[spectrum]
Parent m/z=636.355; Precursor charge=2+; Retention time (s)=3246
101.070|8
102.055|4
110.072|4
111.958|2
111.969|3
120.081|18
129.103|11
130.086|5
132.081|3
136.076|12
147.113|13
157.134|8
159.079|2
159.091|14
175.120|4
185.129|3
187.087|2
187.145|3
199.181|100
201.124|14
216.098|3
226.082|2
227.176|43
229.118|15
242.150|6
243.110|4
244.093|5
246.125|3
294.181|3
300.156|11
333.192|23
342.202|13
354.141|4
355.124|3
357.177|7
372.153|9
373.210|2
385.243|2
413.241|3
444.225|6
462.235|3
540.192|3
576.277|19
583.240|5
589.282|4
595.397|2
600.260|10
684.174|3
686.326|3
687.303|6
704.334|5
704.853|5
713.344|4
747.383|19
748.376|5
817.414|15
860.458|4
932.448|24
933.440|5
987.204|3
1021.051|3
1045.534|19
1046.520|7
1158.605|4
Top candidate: ILIDIQNEWK (99%)
Chemical formula: C59H94N14O17
Calculated mass: 1270.6921 Da
Share of listed intensity explained: 70%
Bond coverage: 9 of 9
Protein: Putative sulfonate/nitrate transport systemsubstrate-binding protein (TPE_0913, S6A889)
Protein positions: 193-202
Annotated peaks:
* 199.181 = a2
* 227.176 = b2
* 932.448 = y7
* 333.192 = y2
* 576.277 = y4
* 1045.534 = y8
* 229.118 = internal-ID
* 817.414 = y6
* 201.124 = internal-ID-CO
* 159.091 = W immonium
* 147.113 = y1
* 342.202 = internal-LID
* 129.103 = y1-H2O
* 372.153 = internal-QNE
* 101.070 = Q immonium
* 357.177 = internal-DIQ
* 444.225 = y3-H2O
* 242.150 = internal-IQ
* 687.303 = y5-NH3
* 130.086 = y1-NH3
* 704.334 = y5
* 244.093 = internal-NE
* 1158.605 = y9
* 243.110 = internal-QN
* 354.141 = internal-QNE-H2O
* 102.055 = E immonium
* 686.326 = y5-H2O
* 462.235 = y3
* 216.098 = internal-NE-CO
* 226.082 = internal-NE-H2O

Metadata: Protease for the digest: trypsin. Acquired on Q Exactive.